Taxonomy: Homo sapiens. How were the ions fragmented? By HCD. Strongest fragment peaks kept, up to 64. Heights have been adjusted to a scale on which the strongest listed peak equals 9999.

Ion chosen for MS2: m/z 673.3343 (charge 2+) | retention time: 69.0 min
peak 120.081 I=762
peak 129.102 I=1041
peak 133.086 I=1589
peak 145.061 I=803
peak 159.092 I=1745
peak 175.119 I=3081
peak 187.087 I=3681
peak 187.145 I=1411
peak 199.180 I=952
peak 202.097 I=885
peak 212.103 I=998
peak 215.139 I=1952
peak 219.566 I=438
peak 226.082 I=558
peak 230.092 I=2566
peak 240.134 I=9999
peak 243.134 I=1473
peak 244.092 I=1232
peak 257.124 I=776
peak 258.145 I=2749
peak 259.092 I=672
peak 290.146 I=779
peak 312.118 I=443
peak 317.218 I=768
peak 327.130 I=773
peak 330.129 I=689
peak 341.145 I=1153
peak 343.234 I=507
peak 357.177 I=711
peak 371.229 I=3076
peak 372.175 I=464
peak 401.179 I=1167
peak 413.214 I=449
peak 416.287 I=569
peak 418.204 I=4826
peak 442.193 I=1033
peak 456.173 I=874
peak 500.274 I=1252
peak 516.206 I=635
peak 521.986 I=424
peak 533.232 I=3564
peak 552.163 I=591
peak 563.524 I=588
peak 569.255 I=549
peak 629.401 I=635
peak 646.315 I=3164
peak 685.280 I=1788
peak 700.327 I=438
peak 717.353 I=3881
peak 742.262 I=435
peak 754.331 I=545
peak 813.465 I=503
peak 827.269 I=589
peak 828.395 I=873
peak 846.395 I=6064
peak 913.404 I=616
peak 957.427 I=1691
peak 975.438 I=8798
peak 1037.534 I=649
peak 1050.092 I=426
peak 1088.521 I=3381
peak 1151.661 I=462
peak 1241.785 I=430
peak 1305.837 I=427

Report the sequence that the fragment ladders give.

With a charge of 2+, the precursor at m/z 673.3343 amounts to 1344.654 Da as a neutral molecule.

y series, read from the C-terminus, starting from water plus a proton (19.018):
y1 175.119: +156.101 = R
y2 290.146: +115.027 = D
y3 418.204: +128.058 = Q
y4 533.232: +115.028 = D
y5 646.315: +113.083 = L/I
y6 717.353: +71.038 = A
y7 846.395: +129.042 = E
y8 975.438: +129.043 = E
y9 1088.521: +113.083 = L/I
From the end of the y ladder to the whole peptide (MH+): 257.14 = a gap, perhaps E + K, or R + T

In the b series, reading runs from the N-terminus and begins at a proton (1.007):
b? 145.061: +144.054 = a gap, perhaps G + S
b? 258.145: +113.084 = L/I
b? 371.229: +113.084 = L/I
b? 500.274: +129.045 = E

Result: [144.054 Da]LLEEALDQDR, incomplete where a mass is shown. Any L could be I.

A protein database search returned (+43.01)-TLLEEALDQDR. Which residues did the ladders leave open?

(+43.01)-T weighs 144.053, for the gap of 144.054.
The whole peptide comes to 1344.652 Da, against 1344.654 measured.

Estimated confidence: secure
Annotated peaks: y1 +R (175.119); y2 +D (290.146); y3 +Q (418.204); y4 +D (533.232); y5 +L (646.315); y6 +A (717.353); y7 +E (846.395); y8 +E (975.438); y9 +L (1088.521); b1 +(+43.01)-T (145.061); b2 +L (258.145); b3 +L (371.229); b4 +E (500.274); y3-17 (401.179); y4-17 (516.206); y6-17 (700.327); y8-18 (957.427); b2-18 (240.134); a3 (343.234); int LE-28 (215.139); int LE (243.134); int DQ (244.092); int EE (259.092); int EEA-18 (312.118); int EEA (330.129); int LDQ (357.177); int LEE (372.175)